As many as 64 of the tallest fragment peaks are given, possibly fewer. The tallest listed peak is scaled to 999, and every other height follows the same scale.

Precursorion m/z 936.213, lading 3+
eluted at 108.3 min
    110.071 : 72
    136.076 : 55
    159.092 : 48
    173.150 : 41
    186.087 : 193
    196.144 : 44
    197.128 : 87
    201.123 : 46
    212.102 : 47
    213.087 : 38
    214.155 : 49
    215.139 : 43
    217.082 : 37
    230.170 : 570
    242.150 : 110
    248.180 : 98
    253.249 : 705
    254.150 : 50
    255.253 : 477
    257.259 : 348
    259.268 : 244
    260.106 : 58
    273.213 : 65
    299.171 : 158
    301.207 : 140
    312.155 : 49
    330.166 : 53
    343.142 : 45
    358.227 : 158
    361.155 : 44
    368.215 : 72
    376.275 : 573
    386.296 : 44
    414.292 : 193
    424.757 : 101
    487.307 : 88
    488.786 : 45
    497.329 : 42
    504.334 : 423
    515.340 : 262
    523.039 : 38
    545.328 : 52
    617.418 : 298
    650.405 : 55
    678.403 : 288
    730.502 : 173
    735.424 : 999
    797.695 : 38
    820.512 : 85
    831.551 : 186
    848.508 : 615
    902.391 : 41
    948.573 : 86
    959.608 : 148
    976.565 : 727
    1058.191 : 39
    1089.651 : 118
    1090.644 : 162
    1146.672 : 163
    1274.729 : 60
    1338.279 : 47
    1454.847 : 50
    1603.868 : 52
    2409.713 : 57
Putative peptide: [TMT6plex]-ALTYGIQIGQITDIMQTLLQK[TMT6plex] (confidence 0.99)
Formula: C121[13C]8H218N28[15N]2O36S; Theoretical neutral mass: 2805.6080 Da; Explained intensity: 71%; Bonds covered: 17 of 20; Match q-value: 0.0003
Identified fragments:
| m/z | ion |
|---|---|
| 376.28 | y1 |
| 504.33 | y2 |
| 617.42 | y3 |
| 730.50 | y4 |
| 831.55 | y5 |
| 959.61 | y6 |
| 1090.64 | y7 |
| 301.21 | b1 |
| 414.29 | b2 |
| 515.34 | b3 |
| 678.40 | b4 |
| 735.42 | b5 |
| 848.51 | b6 |
| 976.57 | b7 |
| 1089.65 | b8 |
| 1146.67 | b9 |
| 1274.73 | b10 |
| 487.31 | y2-NH3 |
| 497.33 | b3-H2O |
| 273.21 | a1 |
| 386.30 | a2 |
| 650.41 | a4 |
| 820.51 | a6 |
| 948.57 | a7 |
| 186.09 | internal-GQ |
| 197.13 | internal-LT-H2O |
| 214.16 | internal-IQ-CO |
| 215.14 | internal-LT |
| 217.08 | internal-TD |
| 242.15 | internal-IQ |
| 260.11 | internal-MQ |
| 299.17 | internal-GIQ |
| 312.16 | internal-ITD-H2O |
| 330.17 | internal-ITD |
| 343.14 | internal-MQT-H2O |
| 361.16 | internal-MQT |
| 136.08 | imm. Y |
| 230.17 | tag ion |

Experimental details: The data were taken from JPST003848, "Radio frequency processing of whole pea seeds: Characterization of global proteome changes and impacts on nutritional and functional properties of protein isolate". Source species: Lathyrus oleraceus subsp. oleraceus. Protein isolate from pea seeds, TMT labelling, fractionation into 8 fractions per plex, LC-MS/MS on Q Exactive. Sample details: material: seed protein isolate. Proteolysis was carried out with trypsin. The experiment used Q Exactive as its mass spectrometer.